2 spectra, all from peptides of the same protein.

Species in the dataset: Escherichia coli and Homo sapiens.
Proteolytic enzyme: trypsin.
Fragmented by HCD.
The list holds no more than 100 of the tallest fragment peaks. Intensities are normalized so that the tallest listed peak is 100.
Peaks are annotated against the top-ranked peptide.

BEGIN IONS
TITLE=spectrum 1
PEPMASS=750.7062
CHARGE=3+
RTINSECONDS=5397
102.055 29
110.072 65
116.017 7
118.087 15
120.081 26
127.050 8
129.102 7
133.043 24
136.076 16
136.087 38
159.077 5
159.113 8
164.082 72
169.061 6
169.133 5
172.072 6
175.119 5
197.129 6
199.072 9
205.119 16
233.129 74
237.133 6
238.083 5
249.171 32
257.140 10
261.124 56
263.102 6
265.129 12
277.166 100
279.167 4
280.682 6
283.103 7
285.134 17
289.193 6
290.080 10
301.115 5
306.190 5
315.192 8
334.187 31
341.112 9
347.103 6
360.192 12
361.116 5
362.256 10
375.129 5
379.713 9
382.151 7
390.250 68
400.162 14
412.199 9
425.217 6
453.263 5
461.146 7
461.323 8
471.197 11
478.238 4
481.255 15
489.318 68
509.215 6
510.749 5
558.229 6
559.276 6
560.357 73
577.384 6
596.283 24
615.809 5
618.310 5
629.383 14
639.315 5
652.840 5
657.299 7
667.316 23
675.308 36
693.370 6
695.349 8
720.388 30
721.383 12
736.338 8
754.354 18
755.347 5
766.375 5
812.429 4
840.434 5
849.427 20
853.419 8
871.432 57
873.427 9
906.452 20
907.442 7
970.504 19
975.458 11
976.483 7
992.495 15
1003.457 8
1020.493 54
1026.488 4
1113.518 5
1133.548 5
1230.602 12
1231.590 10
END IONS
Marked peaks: 118.087 y1, 205.119 y2, 675.308 y6, 871.432 y8, 970.504 y9, 1133.548 y10, 1230.602 y11, 615.809 y11++, 164.082 b1, 277.166 b2, 390.250 b3, 489.318 b4, 560.357 b5, 280.682 b5++, 720.388 b6, 849.427 b7, 425.217 b7++, 906.452 b8, 1020.493 b9, 510.749 b9++, 559.276 b10++, 657.299 y6-H2O, 853.419 y8-H2O, 1003.457 b9-NH3, 136.087 a1, 249.171 a2, 362.256 a3, 461.323 a4, 992.495 a9, 159.077 internal AS, 169.133 internal VP-CO, 172.072 internal GN, 197.129 internal VP, 233.129 internal PY-CO, 237.133 internal VH, 257.140 internal HF-CO, 261.124 internal PY, 263.102 internal FD, 283.103 internal EGN-H2O, 285.134 internal HF, 290.080 internal C[Carbamidomethyl]E, 301.115 internal EGN, 334.187 internal PVH, 347.103 internal C[Carbamidomethyl]EG, 360.192 internal PYV, 361.116 internal AC[Carbamidomethyl]E, 400.162 internal HFD, 461.146 internal C[Carbamidomethyl]EGN, 471.197 internal HFDA, 481.255 internal PVHF, 596.283 internal PVHFD, 667.316 internal PVHFDA, 693.370 internal PYVPVH, 102.055 imm. E, 110.072 imm. H, 120.081 imm. F, 133.043 imm. C(cam), 136.076 imm. Y
Peptide call: [Delta:H(2)C(2)]-HIIVAC[Carbamidomethyl]EGNPYVPVHFDASV
Reliability: 90%

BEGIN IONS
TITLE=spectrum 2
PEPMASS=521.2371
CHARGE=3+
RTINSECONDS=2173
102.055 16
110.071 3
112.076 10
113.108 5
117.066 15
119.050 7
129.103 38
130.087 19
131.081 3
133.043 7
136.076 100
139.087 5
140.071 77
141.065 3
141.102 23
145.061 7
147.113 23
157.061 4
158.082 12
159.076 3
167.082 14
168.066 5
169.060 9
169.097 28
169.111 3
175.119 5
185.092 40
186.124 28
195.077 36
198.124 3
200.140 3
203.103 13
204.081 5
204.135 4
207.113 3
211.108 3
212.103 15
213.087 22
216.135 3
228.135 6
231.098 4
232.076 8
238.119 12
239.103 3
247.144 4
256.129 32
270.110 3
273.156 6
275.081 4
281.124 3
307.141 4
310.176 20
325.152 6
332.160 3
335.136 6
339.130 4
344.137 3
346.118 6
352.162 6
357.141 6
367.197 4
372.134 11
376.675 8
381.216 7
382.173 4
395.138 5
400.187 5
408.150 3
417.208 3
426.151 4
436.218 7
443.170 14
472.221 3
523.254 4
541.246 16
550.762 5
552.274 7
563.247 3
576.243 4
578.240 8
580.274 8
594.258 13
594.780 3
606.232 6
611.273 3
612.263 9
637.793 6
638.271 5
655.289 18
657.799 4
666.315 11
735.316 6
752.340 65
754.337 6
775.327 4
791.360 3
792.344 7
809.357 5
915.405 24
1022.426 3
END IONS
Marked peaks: 147.113 y1, 310.176 y2, 381.216 y3, 541.246 y4, 655.289 y5, 752.340 y6, 376.675 y6++, 915.405 y7, 550.762 y8++, 637.793 y10++, 666.315 y11++, 231.098 b2, 129.103 y1-H2O, 130.087 y1-NH3, 735.316 y6-NH3, 657.799 y11-NH3++, 213.087 b2-H2O, 270.110 b3-H2O, 357.141 b4-H2O, 102.055 a1, 203.103 a2, 346.118 internal NC[Carbamidomethyl]A, 372.134 internal PNC[Carbamidomethyl], 395.138 internal C[Carbamidomethyl]AY, 417.208 internal GSSK[Carbamidomethyl], 436.218 internal SK[Carbamidomethyl]Y, 443.170 internal PNC[Carbamidomethyl]A, 523.254 internal SSK[Carbamidomethyl]Y, 606.232 internal PNC[Carbamidomethyl]AY, 133.043 imm. C(cam), 136.076 imm. Y
Peptide call: ETGSSK[Carbamidomethyl]YPNC[Carbamidomethyl]AYK
Reliability: 90%

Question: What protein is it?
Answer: Ribonuclease pancreatic (RNASE1, P61823, Bos taurus).

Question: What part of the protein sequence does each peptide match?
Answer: ETGSSKYPNCAYK (112-124), HIIVACEGNPYVPVHFDASV (131-150).

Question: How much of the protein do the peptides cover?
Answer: The sequence coverage is 33 of 150 residues, equal to 22%.